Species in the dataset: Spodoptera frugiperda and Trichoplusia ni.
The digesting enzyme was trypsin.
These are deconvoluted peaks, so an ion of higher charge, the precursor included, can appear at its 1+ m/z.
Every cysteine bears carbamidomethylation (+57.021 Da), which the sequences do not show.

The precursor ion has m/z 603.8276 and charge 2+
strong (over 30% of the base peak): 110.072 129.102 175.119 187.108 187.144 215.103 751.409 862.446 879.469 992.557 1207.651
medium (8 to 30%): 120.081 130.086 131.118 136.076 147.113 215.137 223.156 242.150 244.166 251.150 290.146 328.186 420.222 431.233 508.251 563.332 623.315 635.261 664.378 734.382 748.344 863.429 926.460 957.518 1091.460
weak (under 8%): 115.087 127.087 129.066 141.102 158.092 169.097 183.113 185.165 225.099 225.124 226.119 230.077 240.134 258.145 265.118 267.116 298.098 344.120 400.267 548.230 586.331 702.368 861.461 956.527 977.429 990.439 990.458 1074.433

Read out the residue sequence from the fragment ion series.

The precursor at m/z 603.8276 with charge 2+ has a neutral mass of 1205.641 Da.

y ions in order from the C-terminus, measured from water plus a proton (19.018):
y1 147.113: +128.095 = K
y2 244.166: +97.053 = P
y3 400.267: +156.101 = R
y4 563.332: +163.065 = Y
y5 664.378: +101.046 = T
y6 751.409: +87.031 = S
y7 879.469: +128.060 = Q
y8 992.557: +113.088 = L/I
Last y ion to whole peptide (MH+): 214.09 = possibly D + V (order not shown)

b fragments, read from the N-terminus, starting with one proton (1.007):
b2 215.103: +214.096 = possibly D + V (order not shown)
b3 328.186: +113.083 = L/I

These steps get as far as (214.096 Da)LQSTYRPK, leaving the gaps open. L = Leu or Ile.

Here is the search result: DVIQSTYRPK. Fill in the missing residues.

- DV: calculated 214.095, observed 214.096
The whole peptide comes to 1205.640 Da, against 1205.641 measured.

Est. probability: 99%
Interpreted peaks:
129.10,y1-H2O
130.09,y1-NH3
136.08,imm(Y)
147.11,y1
187.11,a2
215.10,b2
242.15,int IQ
244.17,y2
265.12,int TY
328.19,b3
400.27,y3
431.23,y7-H2O^2
508.25,int STYR
563.33,y4
664.38,y5
734.38,y6-NH3
751.41,y6
861.46,y7-H2O
862.45,y7-NH3
879.47,y7
992.56,y8